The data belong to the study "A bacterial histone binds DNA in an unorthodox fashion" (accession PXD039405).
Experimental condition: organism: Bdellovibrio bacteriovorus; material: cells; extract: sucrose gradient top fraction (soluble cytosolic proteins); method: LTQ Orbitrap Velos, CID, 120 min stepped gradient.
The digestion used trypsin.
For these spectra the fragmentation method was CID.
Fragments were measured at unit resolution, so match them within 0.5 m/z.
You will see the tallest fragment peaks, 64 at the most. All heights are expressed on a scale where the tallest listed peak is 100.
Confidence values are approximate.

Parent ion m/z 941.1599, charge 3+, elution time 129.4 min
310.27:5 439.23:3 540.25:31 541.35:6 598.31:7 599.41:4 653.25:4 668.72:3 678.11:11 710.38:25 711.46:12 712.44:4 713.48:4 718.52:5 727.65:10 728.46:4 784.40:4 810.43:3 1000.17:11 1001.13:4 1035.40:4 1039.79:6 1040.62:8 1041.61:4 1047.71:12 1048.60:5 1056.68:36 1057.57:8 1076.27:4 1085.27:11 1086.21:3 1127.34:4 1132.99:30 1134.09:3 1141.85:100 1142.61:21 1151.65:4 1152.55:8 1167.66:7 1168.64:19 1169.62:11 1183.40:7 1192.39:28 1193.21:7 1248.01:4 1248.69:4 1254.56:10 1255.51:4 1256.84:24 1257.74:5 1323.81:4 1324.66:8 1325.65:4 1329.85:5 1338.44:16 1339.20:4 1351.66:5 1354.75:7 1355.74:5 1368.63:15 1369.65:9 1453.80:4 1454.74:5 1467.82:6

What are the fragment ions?
310.27 → y2
439.23 → y3
540.25 → y4
653.25 → y5
710.38 → y6
1167.66 → y10
1254.56 → y11
1368.63 → y12
1467.82 → y13
598.31 → b5
1040.62 → b9
1168.64 → b11
1354.75 → b12
678.11 → b12²⁺
1453.80 → b13
727.65 → b13²⁺
1000.17 → b18²⁺
1056.68 → b19²⁺
1085.27 → b20²⁺
1141.85 → b21²⁺
1192.39 → b22²⁺
1256.84 → b23²⁺
1351.66 → y12-NH3
1151.65 → b11-NH3
1047.71 → b19-H2O²⁺ or y19-NH3²⁺
1132.99 → b21-H2O²⁺ or b21-NH3²⁺
1338.44 → b24²⁺ or y24-H2O²⁺
541.35 → y4 M+1
599.41 → b5 M+1
1041.61 → b9 M+1
1169.62 → b11 M+1
1255.51 → y11 M+1
1355.74 → b12 M+1
1369.65 → y12 M+1

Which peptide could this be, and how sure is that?
KIEQVLTDLGAWVNSDQTLGITEYK 99%

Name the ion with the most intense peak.
The peak at m/z 1141.85 comes from b21²⁺, that is, the first 21 residues (KIEQVLTDLGAWVNSDQTLGI), charge 2+.